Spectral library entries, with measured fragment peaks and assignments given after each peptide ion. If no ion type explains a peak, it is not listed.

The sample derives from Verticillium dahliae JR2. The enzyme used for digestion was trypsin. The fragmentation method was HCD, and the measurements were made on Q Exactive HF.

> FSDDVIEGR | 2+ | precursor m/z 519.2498
120.081 : 100 "imm. F" / 207.113 : 28 "a2" / 803.390 : 26 "y7" / 474.268 : 25 "y4"
890.420 : 24 "y8" / 86.097 : 21 "imm. L/I" / 573.338 : 18 "y5" / 688.360 : 15 "y6"
232.141 : 15 "y2" / 235.109 : 14 "b2" / 175.119 : 11 "y1" / 361.185 : 10 "y3"
318.093 : 7 "internal SDD" / 72.081 : 5 "imm. V" / 217.098 : 3 "b2-H2O" / 465.157 : 3 "b4"
332.123 : 2 "b3-H2O" / 330.130 : 2 "internal DDV" / 158.093 : 2 "y1-NH3" / 350.136 : 2 "b3"
Estimated confidence: very strong

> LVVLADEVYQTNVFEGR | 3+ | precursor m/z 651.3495
185.165 : 100 "a2" / 822.411 : 90 "y7" / 213.160 : 85 "b2" / 508.252 : 71 "y4"
136.076 : 60 "imm. Y" / 721.360 : 46 "y6" / 312.229 : 44 "b3" / 1113.529 : 43 "y9"
950.469 : 37 "y8" / 607.314 : 31 "y5" / 232.140 : 31 "y2" / 316.114 : 28 "internal ADE"
1096.505 : 25 "y9-NH3" / 1095.516 : 25 "y9-H2O" / 361.183 : 22 "y3" / 245.076 : 21 "internal DE"
175.119 : 19 "y1" / 933.439 : 18 "y8-NH3" / 740.424 : 17 "b7" / 300.155 : 11 "internal LAD"
187.072 : 11 "internal AD" / 292.129 : 10 "internal YQ" / 185.129 : 10 "internal LA" / 229.117 : 9 "internal EV"
415.182 : 9 "internal ADEV" / 429.199 : 8 "internal LADE" / 181.097 : 8 "y3^2" / 201.124 : 7 "internal EV-CO"
805.378 : 6 "y7-NH3" / 216.100 : 6 "internal TN" / 304.163 : 5 "y5^2"
Estimated confidence: strong

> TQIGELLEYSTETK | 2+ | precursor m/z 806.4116
230.114 : 100 "b2" / 1269.622 : 46 "y11" / 1382.707 : 36 "y12" / 970.472 : 25 "y8"
728.348 : 23 "y6" / 857.387 : 22 "y7" / 565.283 : 21 "y5" / 1083.560 : 17 "y9"
300.154 : 15 "internal IGE" / 248.161 : 10 "y2" / 478.253 : 10 "y4" / 1212.586 : 10 "y10"
212.103 : 8 "b2-H2O" / 343.197 : 6 "b3" / 187.071 : 6 "internal GE" / 243.133 : 5 "internal EL"
413.238 : 5 "internal IGEL" / 1251.589 : 5 "y11-H2O" / 377.201 : 5 "y3" / 839.380 : 4 "y7-H2O"
213.085 : 3 "b2-NH3" / 383.192 : 3 "b4-NH3" / 202.119 : 3 "a2" / 746.873 : 2 "y13-H2O^2"
171.113 : 2 "internal IG" / 359.191 : 2 "y3-H2O" / 227.175 : 2 "internal LL" / 129.102 : 2 "y1-H2O"
230.152 : 2 "y2-H2O" / 511.250 : 2 "b5-H2O" / 512.239 : 2 "b5-NH3" / 460.242 : 2 "y4-H2O"
199.181 : 2 "internal LL-CO" / 400.217 : 2 "b4" / 542.279 : 2 "y9^2" / 642.350 : 2 "b6"
1194.570 : 2 "y10-H2O" / 1364.677 : 2 "b12" / 147.112 : 2 "y1"
Estimated confidence: very strong

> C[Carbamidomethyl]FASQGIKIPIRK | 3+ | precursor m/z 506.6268
280.112 : 100 "a2" / 513.352 : 97 "y4" / 605.886 : 86 "y11^2" / 129.103 : 81 "y1-H2O"
754.534 : 43 "y6" / 626.436 : 42 "y5" / 143.118 : 41 "internal GI-CO" / 120.081 : 39 "imm. F"
147.113 : 31 "y1" / 570.371 : 26 "y10^2" / 133.043 : 25 "a1" / 130.087 : 23 "y1-NH3"
344.158 : 21 "internal ASQG" / 924.635 : 20 "y8" / 679.420 : 20 "y12^2" / 518.336 : 14 "y9-NH3^2"
171.113 : 13 "internal GI" / 597.375 : 11 "y11-NH3^2" / 273.119 : 10 "internal SQG" / 379.143 : 10 "b3"
308.105 : 9 "b2" / 216.098 : 6 "internal SQ" / 242.186 : 6 "internal IK" / 496.321 : 5 "y4-NH3"
159.077 : 5 "internal AS"
Estimated confidence: very strong